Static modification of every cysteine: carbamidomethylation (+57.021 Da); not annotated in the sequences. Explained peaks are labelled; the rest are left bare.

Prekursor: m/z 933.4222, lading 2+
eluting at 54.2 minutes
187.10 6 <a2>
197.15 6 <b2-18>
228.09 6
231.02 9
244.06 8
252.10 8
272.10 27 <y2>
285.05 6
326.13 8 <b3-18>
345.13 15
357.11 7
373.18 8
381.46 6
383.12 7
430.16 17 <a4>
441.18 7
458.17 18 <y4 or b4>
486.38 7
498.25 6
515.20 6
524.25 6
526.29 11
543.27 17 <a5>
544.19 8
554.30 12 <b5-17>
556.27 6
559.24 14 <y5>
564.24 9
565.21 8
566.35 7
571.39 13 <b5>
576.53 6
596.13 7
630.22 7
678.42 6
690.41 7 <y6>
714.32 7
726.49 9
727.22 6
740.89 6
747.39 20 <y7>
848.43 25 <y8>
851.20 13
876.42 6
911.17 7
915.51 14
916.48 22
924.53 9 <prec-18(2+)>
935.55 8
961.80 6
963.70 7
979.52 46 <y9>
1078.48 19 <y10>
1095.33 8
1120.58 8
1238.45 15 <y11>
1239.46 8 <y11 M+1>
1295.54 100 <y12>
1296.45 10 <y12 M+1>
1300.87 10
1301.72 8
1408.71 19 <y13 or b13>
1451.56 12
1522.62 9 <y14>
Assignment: ITENIGCVMTGMTADSR(+10.01)
Confidence: firm, 99%
Mods: a heavy SILAC label on R17; Monoisotopic mass: 1864.8357 Da; Precursor error: -3.1 ppm; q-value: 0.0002; Source protein: Proteasome subunit alpha type-6 (PSMA6, P60900); Residues: 72-88; Protein's organism: Homo sapiens

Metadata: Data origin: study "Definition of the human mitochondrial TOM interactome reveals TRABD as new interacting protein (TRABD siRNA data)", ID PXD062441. Species of origin: Homo sapiens. The peptides come from proteins digested with trypsin. Spectra were acquired by HCD fragmentation; the instrument was Orbitrap Ascend. MS2 resolution: low (0.5 m/z tolerance).